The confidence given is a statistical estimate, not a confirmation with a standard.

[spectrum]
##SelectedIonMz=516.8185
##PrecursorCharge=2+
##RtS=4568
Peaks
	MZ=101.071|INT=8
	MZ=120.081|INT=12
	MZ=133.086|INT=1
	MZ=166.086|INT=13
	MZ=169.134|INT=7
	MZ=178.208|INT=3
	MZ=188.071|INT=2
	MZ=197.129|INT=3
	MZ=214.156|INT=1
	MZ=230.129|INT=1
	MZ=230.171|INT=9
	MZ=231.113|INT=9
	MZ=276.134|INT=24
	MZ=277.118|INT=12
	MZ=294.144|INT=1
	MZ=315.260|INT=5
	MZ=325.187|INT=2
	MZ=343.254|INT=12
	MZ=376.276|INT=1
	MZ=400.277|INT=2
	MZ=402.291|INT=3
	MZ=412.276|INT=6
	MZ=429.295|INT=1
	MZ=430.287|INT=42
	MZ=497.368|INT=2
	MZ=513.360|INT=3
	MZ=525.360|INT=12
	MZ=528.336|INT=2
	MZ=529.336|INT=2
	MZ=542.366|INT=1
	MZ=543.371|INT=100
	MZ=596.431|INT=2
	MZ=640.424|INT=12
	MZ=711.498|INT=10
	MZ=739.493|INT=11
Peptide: [TMT6plex]-LSLPVQF
Reliability: 0.99
Elemental formula: C47[13C]4H82N9[15N]O12
Theoretical neutral mass: 1031.6218 Da
Precursor error: +0.6 ppm
Bond coverage: 6 of 6
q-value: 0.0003
From protein: Ryanodine receptor 1 (Ryr1, E9PZQ0)
Residues: 1292-1298
Explained peaks: Q immonium 101.071 | F immonium 120.081 | y1+ 166.086 | internal PV-CO 169.134 | internal PV 197.129 | cleaved tag 230.171 | y2-H2O+ 276.134 | y2-NH3+ 277.118 | y2+ 294.144 | a1+ 315.260 | internal PVQ 325.187 | b1+ 343.254 | a2+ 402.291 | b2-H2O+ 412.276 | b2+ 430.287 | b3-H2O+ 525.360 | b3+ 543.371 | b4+ 640.424 | a5+ 711.498 | b5+ 739.493

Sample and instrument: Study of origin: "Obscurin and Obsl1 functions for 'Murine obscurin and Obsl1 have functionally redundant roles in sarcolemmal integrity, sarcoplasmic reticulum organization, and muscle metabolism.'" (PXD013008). The sample originates from Mus musculus. Conditions of this sample: run type: fraction series; material: soleus muscle. Proteolysis: trypsin. Instrument: LTQ Orbitrap Elite; fragmentation: HCD.